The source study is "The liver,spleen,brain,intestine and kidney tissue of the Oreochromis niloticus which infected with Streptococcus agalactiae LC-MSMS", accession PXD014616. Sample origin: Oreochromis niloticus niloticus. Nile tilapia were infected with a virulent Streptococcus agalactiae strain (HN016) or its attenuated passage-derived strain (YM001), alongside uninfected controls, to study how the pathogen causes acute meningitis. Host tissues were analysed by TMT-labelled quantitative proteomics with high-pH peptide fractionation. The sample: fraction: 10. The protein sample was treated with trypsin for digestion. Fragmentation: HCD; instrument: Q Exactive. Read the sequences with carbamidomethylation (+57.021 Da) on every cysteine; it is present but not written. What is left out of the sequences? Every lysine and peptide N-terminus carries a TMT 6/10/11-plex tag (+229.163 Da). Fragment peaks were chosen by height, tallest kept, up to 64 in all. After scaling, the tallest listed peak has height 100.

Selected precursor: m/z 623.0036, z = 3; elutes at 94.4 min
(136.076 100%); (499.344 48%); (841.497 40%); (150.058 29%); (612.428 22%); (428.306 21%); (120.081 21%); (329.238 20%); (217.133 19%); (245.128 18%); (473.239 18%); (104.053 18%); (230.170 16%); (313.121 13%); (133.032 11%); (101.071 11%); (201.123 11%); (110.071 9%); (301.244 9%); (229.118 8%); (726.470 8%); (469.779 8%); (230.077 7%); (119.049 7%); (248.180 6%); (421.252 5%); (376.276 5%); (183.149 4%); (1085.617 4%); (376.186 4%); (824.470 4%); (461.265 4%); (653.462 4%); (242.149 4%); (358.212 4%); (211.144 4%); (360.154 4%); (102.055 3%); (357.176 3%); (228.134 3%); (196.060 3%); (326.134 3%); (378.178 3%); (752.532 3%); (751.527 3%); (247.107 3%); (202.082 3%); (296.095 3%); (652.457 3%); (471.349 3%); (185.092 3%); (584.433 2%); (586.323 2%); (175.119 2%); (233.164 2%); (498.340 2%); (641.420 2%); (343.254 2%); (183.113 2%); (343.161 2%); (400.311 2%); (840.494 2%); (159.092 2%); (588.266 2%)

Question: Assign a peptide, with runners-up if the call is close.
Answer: VVAINDPFIDLQYM
Conf.: 0.99

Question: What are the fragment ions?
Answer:
m/z 101.071: Imm-Q
m/z 104.053: Imm-M
m/z 120.081: Imm-F
m/z 136.076: Imm-Y
m/z 150.058: y1
m/z 201.123: ID-CO internal
m/z 202.082: ND-CO internal
m/z 217.133: PF-CO internal
m/z 228.134: IN internal
m/z 229.118: ID internal
m/z 230.077: ND internal
m/z 230.170: whole tag
m/z 242.149: LQ internal
m/z 245.128: PF internal
m/z 301.244: a1
m/z 313.121: y2
m/z 329.238: b1
m/z 343.161: IND internal
m/z 357.176: DLQ internal
m/z 358.212: PFI internal
m/z 360.154: DPF internal
m/z 376.186: FID internal
m/z 400.311: a2
m/z 428.306: b2
m/z 471.349: a3
m/z 473.239: DPFI internal
m/z 499.344: b3
m/z 584.433: a4
m/z 586.323: PFIDL internal
m/z 612.428: b4
m/z 726.470: b5
m/z 824.470: b6-NH3
m/z 841.497: b6
m/z 1085.617: b8

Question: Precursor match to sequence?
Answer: The theoretical value, m/z 623.0006, yields a relative error of +4.8 ppm.